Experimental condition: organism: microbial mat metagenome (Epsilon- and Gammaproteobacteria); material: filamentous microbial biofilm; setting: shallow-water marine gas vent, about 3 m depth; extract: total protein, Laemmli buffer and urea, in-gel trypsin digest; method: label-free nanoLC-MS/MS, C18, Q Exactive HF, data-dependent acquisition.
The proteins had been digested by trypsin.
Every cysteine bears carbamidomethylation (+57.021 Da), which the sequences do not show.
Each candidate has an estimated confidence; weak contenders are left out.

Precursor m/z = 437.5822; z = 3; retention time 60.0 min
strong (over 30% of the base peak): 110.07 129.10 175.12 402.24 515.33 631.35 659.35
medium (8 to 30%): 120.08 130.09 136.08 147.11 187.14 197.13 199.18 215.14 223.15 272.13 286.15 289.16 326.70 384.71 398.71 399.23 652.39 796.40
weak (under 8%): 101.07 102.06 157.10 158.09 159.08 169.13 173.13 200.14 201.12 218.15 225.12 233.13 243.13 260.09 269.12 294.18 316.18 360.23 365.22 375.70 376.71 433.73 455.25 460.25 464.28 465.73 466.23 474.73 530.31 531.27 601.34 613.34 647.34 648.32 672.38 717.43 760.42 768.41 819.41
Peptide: ERLPYHIINR - 0.99
Chemical formula: C59H95N19O15
Theoretical neutral mass: 1309.7255 Da
Precursor error: -0.6 ppm
Bonds covered: 7 of 9
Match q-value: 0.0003
Precursor neutral mass: 1309.725 Da
Order taken from the database: E1-R2, P4-Y5
Annotated peaks:
- immonium H, 110.07
- b5, 659.35
- y3, 402.24
- y4, 515.33
- a5, 631.35
- y1, 175.12
- b3, 399.23
- y5, 652.39
- b6 2+, 398.71
- y5 2+, 326.70
- immonium Y, 136.08
- y2-NH3, 272.13
- b6, 796.40
- b2, 286.15
- y2, 289.16
- a1, 102.06
- a6, 768.41
- y1-NH3, 158.09
- b2-NH3, 269.12
- b7 2+, 455.25
- int. RLPY, 530.31